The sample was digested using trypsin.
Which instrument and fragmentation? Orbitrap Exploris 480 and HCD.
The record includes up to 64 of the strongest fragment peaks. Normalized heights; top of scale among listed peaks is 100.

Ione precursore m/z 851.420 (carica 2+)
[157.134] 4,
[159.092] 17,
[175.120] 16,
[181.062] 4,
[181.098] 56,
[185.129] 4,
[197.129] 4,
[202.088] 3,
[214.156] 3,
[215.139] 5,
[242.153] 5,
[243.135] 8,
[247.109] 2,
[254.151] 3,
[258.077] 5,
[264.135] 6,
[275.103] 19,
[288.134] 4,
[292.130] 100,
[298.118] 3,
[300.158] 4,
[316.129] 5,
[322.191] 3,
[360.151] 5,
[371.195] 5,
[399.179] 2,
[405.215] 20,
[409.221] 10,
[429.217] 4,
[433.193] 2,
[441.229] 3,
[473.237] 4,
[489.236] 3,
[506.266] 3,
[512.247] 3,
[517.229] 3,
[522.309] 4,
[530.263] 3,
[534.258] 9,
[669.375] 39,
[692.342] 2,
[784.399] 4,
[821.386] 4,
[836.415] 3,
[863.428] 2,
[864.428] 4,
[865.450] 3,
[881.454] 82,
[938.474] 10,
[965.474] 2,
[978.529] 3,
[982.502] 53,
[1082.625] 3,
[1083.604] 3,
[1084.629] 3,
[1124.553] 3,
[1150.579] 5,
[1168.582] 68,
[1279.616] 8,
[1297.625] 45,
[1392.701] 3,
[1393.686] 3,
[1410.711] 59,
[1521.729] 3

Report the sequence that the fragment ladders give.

Neutral mass 1700.825 Da (precursor m/z 851.420, 2+).

y-ion series, C-terminus onward, starting at 19.018 (water plus a proton):
y1 175.120: +156.102 = R
y2 322.191: +147.071 = F
y3 409.221: +87.030 = S
y4 522.309: +113.088 = L/I
y5 669.375: +147.066 = F
y6 784.399: +115.024 = D
y7 881.454: +97.055 = P
y8 982.502: +101.048 = T
y9 1168.582: +186.080 = W
y10 1297.625: +129.043 = E
y11 1410.711: +113.086 = L/I
Whole peptide (MH+) minus the last y ion: 291.12 = a mass that would fit Q + Y

b series read N-terminus first; origin at a proton (1.007):
b2 292.130: +291.123 = a mass that would fit Q + Y
b3 405.215: +113.085 = L/I
b4 534.258: +129.043 = E
b6 821.386: +287.128 = a mass that would fit M + R, or T + W

Reading, N- to C-terminus: <291.123>LEWTPDFLSFR (unresolved stretches are given as masses). L stands for leucine or isoleucine, which have the same mass.

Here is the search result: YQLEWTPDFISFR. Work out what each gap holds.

- YQ: calculated 291.122, observed 291.123
The whole peptide comes to 1700.820 Da, against 1700.825 measured.

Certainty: 99%
Explained peaks:
- immonium W, 159.092
- y1, 175.120
- internal QL-CO, 214.156
- internal LE-CO, 215.139
- internal QL, 242.153
- internal LE, 243.135
- a2, 264.135
- b2-NH3, 275.103
- internal WT, 288.134
- b2, 292.130
- internal EW-H2O, 298.118
- internal EW, 316.129
- y2, 322.191
- internal QLE, 371.195
- b3, 405.215
- y3, 409.221
- internal LEW, 429.217
- y7²⁺, 441.229
- internal PDFI, 473.237
- a4, 506.266
- b4-NH3, 517.229
- y4, 522.309
- internal LEWT, 530.263
- b4, 534.258
- y5, 669.375
- y6, 784.399
- b6, 821.386
- y7-NH3, 864.428
- y7, 881.454
- y8-NH3, 965.474
- y8, 982.502
- y9-H2O, 1150.579
- y9, 1168.582
- y10-H2O, 1279.616
- y10, 1297.625
- y11-H2O, 1392.701
- y11-NH3, 1393.686
- y11, 1410.711
- y12-NH3, 1521.729